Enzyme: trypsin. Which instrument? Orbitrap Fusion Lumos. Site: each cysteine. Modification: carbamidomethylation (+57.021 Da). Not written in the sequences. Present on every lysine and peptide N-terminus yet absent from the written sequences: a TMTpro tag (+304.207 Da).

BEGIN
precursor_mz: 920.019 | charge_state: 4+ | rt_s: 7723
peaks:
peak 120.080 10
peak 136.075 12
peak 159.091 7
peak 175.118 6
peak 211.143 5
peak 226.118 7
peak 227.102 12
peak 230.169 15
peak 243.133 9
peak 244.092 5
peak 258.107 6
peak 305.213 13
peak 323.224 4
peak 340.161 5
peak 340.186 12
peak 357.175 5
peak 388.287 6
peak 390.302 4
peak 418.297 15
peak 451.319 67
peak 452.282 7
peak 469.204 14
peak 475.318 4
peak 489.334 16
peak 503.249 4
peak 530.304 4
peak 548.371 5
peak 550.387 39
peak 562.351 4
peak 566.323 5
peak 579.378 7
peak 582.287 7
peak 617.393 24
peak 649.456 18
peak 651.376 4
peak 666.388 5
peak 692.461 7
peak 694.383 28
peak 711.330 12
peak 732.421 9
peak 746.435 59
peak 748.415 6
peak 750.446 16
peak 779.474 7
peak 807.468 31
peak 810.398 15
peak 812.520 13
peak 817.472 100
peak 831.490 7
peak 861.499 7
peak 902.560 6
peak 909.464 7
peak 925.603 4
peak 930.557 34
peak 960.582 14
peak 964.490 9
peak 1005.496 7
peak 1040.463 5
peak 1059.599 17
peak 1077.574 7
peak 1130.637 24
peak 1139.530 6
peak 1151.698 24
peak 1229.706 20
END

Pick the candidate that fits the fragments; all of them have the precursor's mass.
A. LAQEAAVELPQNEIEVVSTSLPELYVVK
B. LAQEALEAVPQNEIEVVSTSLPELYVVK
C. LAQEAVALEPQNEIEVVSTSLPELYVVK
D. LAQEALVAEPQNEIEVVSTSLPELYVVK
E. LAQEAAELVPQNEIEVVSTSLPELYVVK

Choice B, LAQEALEAVPQNEIEVVSTSLPELYVVK. In terms of matched b and y ions, the counts are 12 for A, 15 for B, 12 for C, 13 for D and 13 for E.

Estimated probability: 0.99
What each peak is: 136.075: imm(Y) | 211.143: int(LP) | 226.118: int(PQ) | 227.102: int(PE) | 243.133: int(LE) | 244.092: int(NE) | 258.107: int(QE) | 305.213: whole tag | 340.161: int(PQN) | 340.186: int(LPE) | 357.175: int(NEI) | 390.302: a1 | 418.297: b1 | 451.319: y1 | 469.204: int(PQNE) | 489.334: b2 | 503.249: int(PELY) | 550.387: y2 | 582.287: int(PQNEI) | 617.393: b3 | 649.456: y3 | 711.330: int(PQNEIE) | 746.435: b4 | 812.520: y4 | 817.472: b5 | 902.560: a6 | 925.603: y5 | 930.557: b6 | 1059.599: b7 | 1130.637: b8 | 1151.698: y7 | 1229.706: b9